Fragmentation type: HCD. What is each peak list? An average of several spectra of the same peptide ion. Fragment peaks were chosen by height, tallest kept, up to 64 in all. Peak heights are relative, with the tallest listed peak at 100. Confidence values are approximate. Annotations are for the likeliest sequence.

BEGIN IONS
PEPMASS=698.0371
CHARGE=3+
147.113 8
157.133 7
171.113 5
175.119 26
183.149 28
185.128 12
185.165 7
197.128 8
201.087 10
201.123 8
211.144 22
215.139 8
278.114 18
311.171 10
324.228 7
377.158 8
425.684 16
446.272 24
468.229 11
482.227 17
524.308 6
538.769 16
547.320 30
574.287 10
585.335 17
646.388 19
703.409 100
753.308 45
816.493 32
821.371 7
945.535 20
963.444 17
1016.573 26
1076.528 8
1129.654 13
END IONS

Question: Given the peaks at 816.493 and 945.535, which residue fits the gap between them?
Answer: The interval measures 129.042 and matches glutamate (E), residue mass 129.043.

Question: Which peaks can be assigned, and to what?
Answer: 175.119 -> y1+ +R | 446.272 -> y4+ +GTL | 547.320 -> y5+ +T | 646.388 -> y6+ +V | 703.409 -> y7+ +G | 816.493 -> y8+ +L | 945.535 -> y9+ +E | 1016.573 -> y10+ +A | 1129.654 -> y11+ +L | 753.308 -> b7+ | 377.158 -> b7++ | 425.684 -> b8++ +P | 963.444 -> b9+ +L | 482.227 -> b9++ | 1076.528 -> b10+ +L | 538.769 -> b10++ | 574.287 -> b11++ +A | 157.133 -> internal LA-CO | 171.113 -> internal LG | 183.149 -> internal PL-CO | 185.128 -> internal LA | 197.128 -> internal TL-H2O | 201.087 -> internal AE | 201.123 -> internal VT | 211.144 -> internal PL | 215.139 -> internal TL | 324.228 -> internal PLL | 524.308 -> internal PLLAE

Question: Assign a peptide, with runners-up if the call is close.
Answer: AGQHC[+57.0215]AQPLLAELGVTGTLR
Est. probability: 0.99
Competing matches: nothing close

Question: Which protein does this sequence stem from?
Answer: Cysteine desulfurase CsdA (csdA, Q46925), residues 354 to 373.